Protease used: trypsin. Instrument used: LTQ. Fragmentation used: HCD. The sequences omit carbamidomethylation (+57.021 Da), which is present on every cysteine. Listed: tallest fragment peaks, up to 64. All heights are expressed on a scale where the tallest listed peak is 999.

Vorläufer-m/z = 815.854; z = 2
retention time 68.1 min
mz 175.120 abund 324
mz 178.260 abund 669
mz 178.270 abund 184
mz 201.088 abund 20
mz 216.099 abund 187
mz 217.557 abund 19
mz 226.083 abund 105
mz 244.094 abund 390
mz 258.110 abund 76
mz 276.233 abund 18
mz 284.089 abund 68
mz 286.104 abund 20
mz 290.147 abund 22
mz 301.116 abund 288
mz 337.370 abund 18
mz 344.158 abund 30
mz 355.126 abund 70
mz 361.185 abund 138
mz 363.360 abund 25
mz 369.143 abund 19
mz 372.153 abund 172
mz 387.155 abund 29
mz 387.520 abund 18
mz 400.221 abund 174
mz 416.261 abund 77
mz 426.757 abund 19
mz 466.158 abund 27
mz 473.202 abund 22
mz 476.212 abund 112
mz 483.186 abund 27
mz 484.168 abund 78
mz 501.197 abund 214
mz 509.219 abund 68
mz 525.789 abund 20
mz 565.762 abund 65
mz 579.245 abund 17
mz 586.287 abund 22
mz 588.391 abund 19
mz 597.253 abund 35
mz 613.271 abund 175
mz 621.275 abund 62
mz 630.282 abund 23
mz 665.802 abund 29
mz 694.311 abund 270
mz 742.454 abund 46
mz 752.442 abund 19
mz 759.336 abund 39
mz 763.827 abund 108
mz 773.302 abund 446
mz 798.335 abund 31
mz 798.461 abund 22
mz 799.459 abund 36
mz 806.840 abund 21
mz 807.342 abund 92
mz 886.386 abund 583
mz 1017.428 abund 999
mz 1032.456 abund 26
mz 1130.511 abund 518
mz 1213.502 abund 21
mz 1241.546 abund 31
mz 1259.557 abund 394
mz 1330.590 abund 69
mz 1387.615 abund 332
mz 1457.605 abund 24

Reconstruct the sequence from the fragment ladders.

The precursor sits at m/z 815.854 with charge 2+, so the neutral mass is 1629.693 Da.

With water plus a proton (19.018) as the starting point, the y ladder from the C-terminus reads:
y1 175.120: +156.102 = R
y2 290.147: +115.027 = D
y3 361.185: +71.038 = A
y4 476.212: +115.027 = D
y5 613.271: +137.059 = H
y6 773.302: +160.031 = C(+57.02)
y7 886.386: +113.084 = L/I
y8 1017.428: +131.042 = M
y9 1130.511: +113.083 = L/I
y10 1259.557: +129.046 = E
y11 1330.590: +71.033 = A
y12 1387.615: +57.025 = G
Last y -> MH+ (whole peptide): 243.09 = a gap that fits D + Q, or E + N, or G + W (order open)

b series read N-terminus first; origin at a proton (1.007):
b2 244.094: +243.087 = a gap that fits D + Q, or E + N, or G + W (order open)
b3 301.116: +57.022 = G
b4 372.153: +71.037 = A
b5 501.197: +129.044 = E

Putting the steps together: (243.087 Da)GAELMLCHDADR. This is not a full sequence. L = Leu or Ile.

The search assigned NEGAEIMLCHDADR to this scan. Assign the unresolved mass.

243.087: NE, 243.086 by calculation
Peptide mass: 1629.688 Da (calculated).

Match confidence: 0.99
Interpreted peaks: 175.120 [y1] | 201.088 [internal-AE] | 216.099 [a2] | 226.083 [b2-H2O] | 244.094 [b2] | 258.110 [internal-EGA] | 284.089 [b3-NH3] | 290.147 [y2] | 301.116 [b3] | 344.158 [y3-NH3] | 355.126 [b4-NH3] | 361.185 [y3] | 372.153 [b4] | 387.155 [internal-EGAE] | 473.202 [a5] | 476.212 [y4] | 483.186 [b5-H2O] | 484.168 [b5-NH3] | 501.197 [b5] | 509.219 [y8 2+] | 565.762 [y9 2+] | 597.253 [b6-NH3] | 613.271 [y5] | 621.275 [y10-H2O 2+] | 630.282 [y10 2+] | 665.802 [y11 2+] | 694.311 [y12 2+] | 773.302 [y6] | 807.342 [p-NH3 2+] | 886.386 [y7] | 1017.428 [y8] | 1130.511 [y9] | 1241.546 [y10-H2O] | 1259.557 [y10] | 1330.590 [y11] | 1387.615 [y12]